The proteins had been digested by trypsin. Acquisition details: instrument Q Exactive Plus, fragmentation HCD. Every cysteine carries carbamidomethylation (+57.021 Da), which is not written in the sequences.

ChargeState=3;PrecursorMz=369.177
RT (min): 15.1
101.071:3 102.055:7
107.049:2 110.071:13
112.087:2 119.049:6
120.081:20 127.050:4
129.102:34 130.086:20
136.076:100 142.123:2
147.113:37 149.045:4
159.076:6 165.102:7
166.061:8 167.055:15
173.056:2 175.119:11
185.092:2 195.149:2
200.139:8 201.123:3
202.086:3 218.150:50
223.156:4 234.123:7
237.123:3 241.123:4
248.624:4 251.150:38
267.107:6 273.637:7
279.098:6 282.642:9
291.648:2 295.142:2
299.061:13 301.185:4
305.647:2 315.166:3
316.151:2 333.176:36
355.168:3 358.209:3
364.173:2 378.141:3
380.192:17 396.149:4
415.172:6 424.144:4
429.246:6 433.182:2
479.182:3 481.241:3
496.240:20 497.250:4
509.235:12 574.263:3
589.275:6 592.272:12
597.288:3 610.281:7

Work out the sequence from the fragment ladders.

The neutral mass calculated from the precursor m/z 369.177 and charge 3+ is 1104.509 Da.

The y-ion series, read from the C-terminus, with a start of 19.018 (water plus a proton):
y1 147.113: +128.095 = K
y2 218.150: +71.037 = A
y3 333.176: +115.026 = D
y4 496.240: +163.064 = Y
y5 597.288: +101.048 = T
Last y ion to whole peptide (MH+): 508.23 = a gap of unknown composition

b ladder, starting at 1.007 for a proton, read from the N-terminus:
b2 251.150: +250.143 = perhaps H + L/I (order unknown)
b3 380.192: +129.042 = E
b4 509.235: +129.043 = E
b5 610.281: +101.046 = T

Result: [250.143 Da]EETYDAK, incomplete where a mass is shown.

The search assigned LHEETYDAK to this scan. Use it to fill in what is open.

The gap of 250.143 is LH, calculated 250.143.
The peptide's calculated mass is 1104.509 Da.

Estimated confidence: 99%
Peak assignments:
136.076 Imm-Y
218.150 y2
251.150 b2
147.113 y1
333.176 y3
129.102 y1-18
130.086 y1-17
496.240 y4
380.192 b3
110.071 Imm-H
509.235 b4
592.272 b5-18
200.139 y2-18
102.055 Imm-E
610.281 b5
279.098 internal YD
267.107 internal HE
223.156 a2
396.149 internal HEE
248.624 y4(2+)
481.241 a4
597.288 y5
378.141 internal HEE-18
201.123 y2-17
315.166 y3-18
316.151 y3-17
305.647 b5(2+)